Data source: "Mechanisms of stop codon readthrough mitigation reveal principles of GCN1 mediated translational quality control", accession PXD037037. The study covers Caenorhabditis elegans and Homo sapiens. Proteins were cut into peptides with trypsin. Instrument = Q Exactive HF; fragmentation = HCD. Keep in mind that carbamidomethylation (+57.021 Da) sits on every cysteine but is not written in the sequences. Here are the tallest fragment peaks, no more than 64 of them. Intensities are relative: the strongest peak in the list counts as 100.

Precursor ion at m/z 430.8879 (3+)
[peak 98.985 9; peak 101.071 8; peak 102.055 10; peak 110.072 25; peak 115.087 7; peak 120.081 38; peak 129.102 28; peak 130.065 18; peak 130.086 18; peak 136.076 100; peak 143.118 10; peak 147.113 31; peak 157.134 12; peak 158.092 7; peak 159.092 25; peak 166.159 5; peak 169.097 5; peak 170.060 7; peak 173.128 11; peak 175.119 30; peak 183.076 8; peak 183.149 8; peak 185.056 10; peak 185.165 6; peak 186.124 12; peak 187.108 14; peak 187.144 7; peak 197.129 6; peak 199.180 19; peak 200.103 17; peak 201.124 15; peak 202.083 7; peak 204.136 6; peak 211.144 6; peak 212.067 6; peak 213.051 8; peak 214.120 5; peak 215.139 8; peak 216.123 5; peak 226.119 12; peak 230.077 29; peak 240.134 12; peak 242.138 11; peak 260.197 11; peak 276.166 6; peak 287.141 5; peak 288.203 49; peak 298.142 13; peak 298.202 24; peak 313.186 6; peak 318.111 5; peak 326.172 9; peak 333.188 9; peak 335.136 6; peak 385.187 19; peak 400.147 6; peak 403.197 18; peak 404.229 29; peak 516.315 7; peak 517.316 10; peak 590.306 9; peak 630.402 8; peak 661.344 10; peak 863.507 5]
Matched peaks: 175.12 [y1 +R], 333.19 [y3 +SA], 404.23 [y4 +A], 590.31 [y5 +W], 661.34 [y6 +A], 158.09 [y1-NH3], 287.14 [y5-NH3 2+], 400.15 [b4-H2O], 101.07 [a1], 159.09 [imm W]
ID: QSSDIVAWASAR - 90%
PTMs: none
Theoretical neutral mass: 1289.6364 Da
Bonds covered: 5 of 11
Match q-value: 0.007
Protein: Protein disulfide-isomerase A6 homolog (pdi-6, Q11067)
Precursor neutral mass: 1289.642 Da